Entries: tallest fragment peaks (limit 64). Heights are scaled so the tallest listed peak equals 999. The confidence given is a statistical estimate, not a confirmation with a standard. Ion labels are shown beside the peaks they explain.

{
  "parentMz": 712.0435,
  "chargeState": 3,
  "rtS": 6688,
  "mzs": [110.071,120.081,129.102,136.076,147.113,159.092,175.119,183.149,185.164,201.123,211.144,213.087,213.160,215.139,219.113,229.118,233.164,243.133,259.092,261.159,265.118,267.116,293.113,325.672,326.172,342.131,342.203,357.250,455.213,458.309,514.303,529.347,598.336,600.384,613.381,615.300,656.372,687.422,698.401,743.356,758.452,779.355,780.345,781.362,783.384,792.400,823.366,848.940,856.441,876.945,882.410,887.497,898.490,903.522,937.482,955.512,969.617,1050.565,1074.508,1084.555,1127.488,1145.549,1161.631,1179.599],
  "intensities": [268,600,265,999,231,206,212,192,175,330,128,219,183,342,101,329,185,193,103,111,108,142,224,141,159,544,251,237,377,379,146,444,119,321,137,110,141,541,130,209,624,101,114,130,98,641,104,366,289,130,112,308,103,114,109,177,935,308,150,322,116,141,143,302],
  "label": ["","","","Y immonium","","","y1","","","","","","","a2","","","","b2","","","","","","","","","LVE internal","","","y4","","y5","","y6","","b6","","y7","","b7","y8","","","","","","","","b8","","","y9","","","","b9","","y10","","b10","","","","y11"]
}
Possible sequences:
1) LEGSEVQLVEYEASAAGLIR [near certain]
Calculated mass: 2133.0954 Da | Explained intensity: 39% | Bonds covered: 13 of 19

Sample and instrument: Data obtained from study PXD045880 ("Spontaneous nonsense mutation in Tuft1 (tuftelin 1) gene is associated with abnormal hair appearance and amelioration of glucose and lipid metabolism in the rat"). Taxonomy: Rattus norvegicus. Sample conditions: strain: BXH6 recombinant inbred; material: liver; genotype: Tuft1 nonsense mutant. The protease used was trypsin. MS/MS on Orbitrap Exploris 480, fragmentation by HCD.